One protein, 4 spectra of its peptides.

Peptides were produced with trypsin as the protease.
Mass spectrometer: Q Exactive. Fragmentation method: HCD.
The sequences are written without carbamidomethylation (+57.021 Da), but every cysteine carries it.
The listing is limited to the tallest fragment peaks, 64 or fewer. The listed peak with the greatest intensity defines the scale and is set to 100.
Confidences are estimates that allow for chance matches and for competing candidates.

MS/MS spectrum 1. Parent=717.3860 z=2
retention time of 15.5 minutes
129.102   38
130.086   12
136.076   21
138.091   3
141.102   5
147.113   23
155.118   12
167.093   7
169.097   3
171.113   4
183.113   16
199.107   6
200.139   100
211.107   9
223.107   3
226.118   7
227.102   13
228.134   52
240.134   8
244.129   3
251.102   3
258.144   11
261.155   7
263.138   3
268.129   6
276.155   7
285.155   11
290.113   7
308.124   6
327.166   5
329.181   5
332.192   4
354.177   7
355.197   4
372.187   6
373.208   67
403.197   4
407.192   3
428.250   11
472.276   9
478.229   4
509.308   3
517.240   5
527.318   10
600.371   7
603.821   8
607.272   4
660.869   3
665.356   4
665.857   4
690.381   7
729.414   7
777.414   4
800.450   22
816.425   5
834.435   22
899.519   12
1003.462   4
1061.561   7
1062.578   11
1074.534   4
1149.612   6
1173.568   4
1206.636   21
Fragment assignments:
* 147.113 = y1+
* 276.155 = y2+
* 373.208 = y3+
* 472.276 = y4+
* 600.371 = y5+
* 729.414 = y6+
* 800.450 = y7+
* 899.519 = y8+
* 1062.578 = y9+
* 1149.612 = y10+
* 1206.636 = y11+
* 603.821 = y11++
* 228.134 = b2+
* 285.155 = b3+
* 372.187 = b4+
* 1061.561 = b10+
* 129.102 = y1-H2O+
* 130.086 = y1-NH3+
* 258.144 = y2-H2O+
* 355.197 = y3-H2O+
* 211.107 = b2-NH3+
* 268.129 = b3-NH3+
* 354.177 = b4-H2O+
* 517.240 = b5-H2O+
* 200.139 = a2+
* 171.113 = int LG
* 199.107 = int PE-CO
* 223.107 = int SY-CO
* 227.102 = int PE
* 251.102 = int SY
* 263.138 = int YV
* 290.113 = int GSY-H2O
* 308.124 = int GSY
* 329.181 = int AEK
* 407.192 = int GSYV
* 428.250 = int VAEK
* 136.076 = immonium Y
Best hit: NLGSYVAEKVPEK - 99%

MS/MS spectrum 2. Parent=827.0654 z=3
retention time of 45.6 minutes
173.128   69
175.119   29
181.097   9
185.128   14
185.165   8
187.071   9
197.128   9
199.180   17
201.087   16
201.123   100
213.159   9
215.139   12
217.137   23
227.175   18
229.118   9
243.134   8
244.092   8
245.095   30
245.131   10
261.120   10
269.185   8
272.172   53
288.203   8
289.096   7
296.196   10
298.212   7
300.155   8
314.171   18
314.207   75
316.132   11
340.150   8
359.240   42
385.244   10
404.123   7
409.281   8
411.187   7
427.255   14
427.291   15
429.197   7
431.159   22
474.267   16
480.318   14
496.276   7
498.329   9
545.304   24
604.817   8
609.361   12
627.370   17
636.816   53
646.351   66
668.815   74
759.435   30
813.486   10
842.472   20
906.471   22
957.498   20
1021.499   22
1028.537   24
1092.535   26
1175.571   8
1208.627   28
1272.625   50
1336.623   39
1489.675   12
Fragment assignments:
* 175.119 = y1+
* 288.203 = y2+
* 359.240 = y3+
* 474.267 = y4+
* 545.304 = y5+
* 646.351 = y6+
* 759.435 = y7+
* 906.471 = y8+
* 1021.499 = y9+
* 1092.535 = y10+
* 1336.623 = y12+
* 668.815 = y12++
* 201.123 = b2+
* 314.207 = b3+
* 427.291 = b4+
* 498.329 = b5+
* 627.370 = b6+
* 842.472 = y8-CH4SO+
* 957.498 = y9-CH4SO+
* 1028.537 = y10-CH4SO+
* 1175.571 = y11-CH4SO+
* 1272.625 = y12-CH4SO+
* 636.816 = y12-CH4SO++
* 1489.675 = y14-CH4SO+
* 296.196 = b3-H2O+
* 409.281 = b4-H2O+
* 480.318 = b5-H2O+
* 609.361 = b6-H2O+
* 173.128 = a2+
* 185.128 = int LA
* 185.165 = int VL-CO
* 187.071 = int DA
* 197.128 = int IT-H2O
* 199.180 = int LL-CO
* 201.087 = int AE
* 213.159 = int VL
* 215.139 = int IT
* 227.175 = int LL
* 229.118 = int ID
* 243.134 = int EI
* 244.092 = int DAG
* 245.095 = int PM[Oxidation]
* 289.096 = int AGC
* 298.212 = int LLA
* 300.155 = int IDA
* 314.171 = int LAE
* 316.132 = int PM[Oxidation]A
* 404.123 = int DAGC
* 427.255 = int LLAE
* 429.197 = int AEID
* 431.159 = int PM[Oxidation]AD
Best hit: TVLLAEIDAGCPM[Oxidation]ADM[Oxidation]ITADALR - 99%

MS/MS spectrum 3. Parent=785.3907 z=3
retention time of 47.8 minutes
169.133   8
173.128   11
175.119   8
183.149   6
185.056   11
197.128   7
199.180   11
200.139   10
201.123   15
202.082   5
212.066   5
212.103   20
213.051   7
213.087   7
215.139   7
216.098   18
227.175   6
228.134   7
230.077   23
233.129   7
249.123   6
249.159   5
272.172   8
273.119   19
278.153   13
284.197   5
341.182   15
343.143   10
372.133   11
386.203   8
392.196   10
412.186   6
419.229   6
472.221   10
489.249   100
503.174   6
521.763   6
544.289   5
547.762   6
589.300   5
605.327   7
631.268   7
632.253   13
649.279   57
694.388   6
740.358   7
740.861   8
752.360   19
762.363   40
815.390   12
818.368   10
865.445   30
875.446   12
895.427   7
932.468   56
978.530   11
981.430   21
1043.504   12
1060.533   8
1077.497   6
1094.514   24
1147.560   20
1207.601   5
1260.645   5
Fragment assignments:
* 278.153 = y2+
* 392.196 = y3+
* 489.249 = y4+
* 649.279 = y5+
* 762.363 = y6+
* 875.446 = y7+
* 932.468 = y8+
* 1060.533 = y9+
* 1147.560 = y10+
* 1260.645 = y11+
* 230.077 = b2+
* 818.368 = b7+
* 981.430 = b8+
* 1094.514 = b9+
* 547.762 = b9++
* 1207.601 = b10+
* 740.358 = b13++
* 472.221 = y4-NH3+
* 632.253 = y5-NH3+
* 1043.504 = y9-NH3+
* 212.066 = b2-H2O+
* 213.051 = b2-NH3+
* 1077.497 = b9-NH3+
* 202.082 = a2+
* 173.128 = int LS-CO
* 199.180 = int LL-CO
* 201.123 = int LS
* 212.103 = int NP
* 213.087 = int PD
* 216.098 = int SQ
* 227.175 = int LL
* 249.123 = int TF
* 273.119 = int SQG
* 284.197 = int GLI
* 341.182 = int PDK
* 343.143 = int PNM
* 372.133 = int CPN
* 386.203 = int LSQG
* 412.186 = int TFY
* 503.174 = int CPNM
* 589.300 = int PDKTF
* 752.360 = int PDKTFY
* 740.861 = b13++ 13C
Best hit: DNPDKTFYLLSQGLICPNMK - 99%

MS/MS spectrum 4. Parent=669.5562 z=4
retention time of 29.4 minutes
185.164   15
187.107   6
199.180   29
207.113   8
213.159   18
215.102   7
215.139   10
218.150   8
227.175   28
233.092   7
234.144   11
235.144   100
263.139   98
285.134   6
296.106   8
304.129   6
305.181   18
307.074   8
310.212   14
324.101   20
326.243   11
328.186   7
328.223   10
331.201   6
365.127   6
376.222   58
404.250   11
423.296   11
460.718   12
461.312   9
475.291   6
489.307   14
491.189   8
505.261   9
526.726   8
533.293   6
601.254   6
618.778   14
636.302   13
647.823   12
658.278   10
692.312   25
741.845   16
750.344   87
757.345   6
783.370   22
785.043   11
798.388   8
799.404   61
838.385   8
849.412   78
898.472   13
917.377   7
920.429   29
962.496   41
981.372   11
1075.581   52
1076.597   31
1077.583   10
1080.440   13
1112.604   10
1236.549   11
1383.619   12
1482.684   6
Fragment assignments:
* 218.150 = y2+
* 305.181 = y3+
* 505.261 = y5+
* 636.302 = y6+
* 783.370 = y7+
* 920.429 = y8+
* 460.718 = y8++
* 1236.549 = y11+
* 618.778 = y11++
* 1383.619 = y12+
* 692.312 = y12++
* 1482.684 = y13+
* 741.845 = y13++
* 798.388 = y14++
* 324.101 = b2+
* 981.372 = b8+
* 491.189 = b8++
* 1080.440 = b9+
* 296.106 = a2+
* 328.186 = int DVI
* 365.127 = int FCG
Best hit: YCANNDKDVIVFCGVHFMAESAK - 99%
Probably mixed in: YVLLVGCEGLSK, 2+, precursor 669.36. Ions: y2+ 234.144, b2+ 263.139, b3+ 376.222, y4+ 404.250, b4+ 489.307, y5+ 533.293, y7+ 750.344, y8+ 849.412, y9+ 962.496, y10+ 1075.581

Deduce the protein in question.
Quinolinate synthase (nadA, A3DHX9, Acetivibrio thermocellus).

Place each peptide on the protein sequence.
YCANNDKDVIVFCGVHFMAESAK (48-70), TVLLAEIDAGCPMADMITADALR (77-99), NLGSYVAEKVPEK (152-164), DNPDKTFYLLSQGLICPNMK (246-265).

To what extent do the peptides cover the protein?
Coverage: 79 of 304 residues, 26%.